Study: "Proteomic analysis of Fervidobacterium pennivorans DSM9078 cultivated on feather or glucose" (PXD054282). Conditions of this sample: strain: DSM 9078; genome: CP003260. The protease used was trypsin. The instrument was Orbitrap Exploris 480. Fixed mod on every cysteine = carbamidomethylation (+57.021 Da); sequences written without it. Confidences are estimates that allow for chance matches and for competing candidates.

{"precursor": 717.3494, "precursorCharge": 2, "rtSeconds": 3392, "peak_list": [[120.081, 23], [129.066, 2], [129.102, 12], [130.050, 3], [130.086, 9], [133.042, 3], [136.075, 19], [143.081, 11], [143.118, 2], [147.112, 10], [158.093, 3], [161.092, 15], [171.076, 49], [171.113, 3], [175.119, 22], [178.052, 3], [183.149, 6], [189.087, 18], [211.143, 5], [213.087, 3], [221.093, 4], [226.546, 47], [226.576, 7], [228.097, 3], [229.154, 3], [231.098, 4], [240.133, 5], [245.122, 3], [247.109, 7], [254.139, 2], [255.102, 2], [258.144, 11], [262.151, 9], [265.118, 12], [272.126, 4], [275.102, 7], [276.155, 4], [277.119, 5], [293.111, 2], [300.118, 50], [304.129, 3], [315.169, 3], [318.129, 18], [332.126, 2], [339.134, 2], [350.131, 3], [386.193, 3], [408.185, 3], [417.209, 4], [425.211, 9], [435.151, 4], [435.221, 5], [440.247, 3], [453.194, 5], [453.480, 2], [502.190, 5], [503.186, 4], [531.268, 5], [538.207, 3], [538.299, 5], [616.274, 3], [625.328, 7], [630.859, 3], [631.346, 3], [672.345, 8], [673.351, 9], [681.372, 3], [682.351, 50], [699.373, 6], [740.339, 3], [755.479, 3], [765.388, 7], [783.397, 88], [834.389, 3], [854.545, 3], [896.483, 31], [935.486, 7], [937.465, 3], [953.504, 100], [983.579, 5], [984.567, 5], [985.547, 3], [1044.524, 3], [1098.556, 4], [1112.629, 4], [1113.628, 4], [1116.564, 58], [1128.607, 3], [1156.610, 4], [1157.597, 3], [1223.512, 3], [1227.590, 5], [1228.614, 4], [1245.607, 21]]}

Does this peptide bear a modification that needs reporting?
The answer is no.

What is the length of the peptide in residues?
Its length is 13 residues.

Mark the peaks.
y1 175.12; y2 262.15; y3 425.21; y4 538.30; y5 625.33; y6 682.35; y7 783.40; y8 896.48; y9 953.50; y10 1116.56; y11 1245.61; b2 189.09; b3 318.13; y1-NH3 158.09; y2-NH3 245.12; y3-NH3 408.19; y7-H2O 765.39; y9-H2O 935.49; y10-H2O 1098.56; y11-H2O 1227.59; b2-H2O 171.08; b3-H2O 300.12; a2 161.09; internal GL-CO 143.12; internal GL 171.11; internal TE-H2O 213.09; internal YG 221.09; internal TE 231.10; internal GSL-H2O 240.13; internal GSL 258.14; internal EY-CO 265.12; internal EY-H2O 275.10; internal EY 293.11; internal EYG-H2O 332.13; internal EYG 350.13; internal YGLT 435.22; imm. Y 136.08

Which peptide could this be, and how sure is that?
{"STEYGLTGSLYSR": 0.99}